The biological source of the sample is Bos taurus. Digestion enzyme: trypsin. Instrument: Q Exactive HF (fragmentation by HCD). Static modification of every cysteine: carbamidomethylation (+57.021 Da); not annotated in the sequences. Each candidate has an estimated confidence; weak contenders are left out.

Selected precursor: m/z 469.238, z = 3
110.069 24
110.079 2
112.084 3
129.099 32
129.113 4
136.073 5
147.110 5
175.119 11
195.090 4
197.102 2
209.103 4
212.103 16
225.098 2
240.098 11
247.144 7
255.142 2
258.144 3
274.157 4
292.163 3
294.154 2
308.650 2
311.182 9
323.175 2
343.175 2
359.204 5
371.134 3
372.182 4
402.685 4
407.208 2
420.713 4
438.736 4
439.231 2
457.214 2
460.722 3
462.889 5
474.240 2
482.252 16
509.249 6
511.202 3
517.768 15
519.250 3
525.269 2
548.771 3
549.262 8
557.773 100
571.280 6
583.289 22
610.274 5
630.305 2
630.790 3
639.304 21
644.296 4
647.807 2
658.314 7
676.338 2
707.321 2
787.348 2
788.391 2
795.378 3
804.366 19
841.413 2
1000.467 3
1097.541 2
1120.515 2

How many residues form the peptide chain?
Length: 12 residues.

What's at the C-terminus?
Arginine [R].

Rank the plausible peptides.
KYPGRPPSCTSR
Posterior probability: 0.99

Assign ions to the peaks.
557.773 -> y10 2+, 639.304 -> y11 2+, 804.366 -> y7, 175.119 -> y1, 311.182 -> internal PGR, 549.262 -> y10-NH3 2+, 509.249 -> y9 2+, 129.113 -> immonium R, 402.685 -> y7 2+, 274.157 -> b2-H2O, 372.182 -> y10 3+, 1000.467 -> y9-NH3, 630.790 -> y11-NH3 2+, 292.163 -> b2, 548.771 -> y10-H2O 2+, 707.321 -> y6, 630.305 -> y11-H2O 2+, 787.348 -> y7-NH3
Probable second peptide in the scan: HAAACVHSPDSPR (3+), giving 209.103 -> b2, 359.204 -> y3, 571.280 -> y5, 610.274 -> b6, 658.314 -> y6, 795.378 -> y7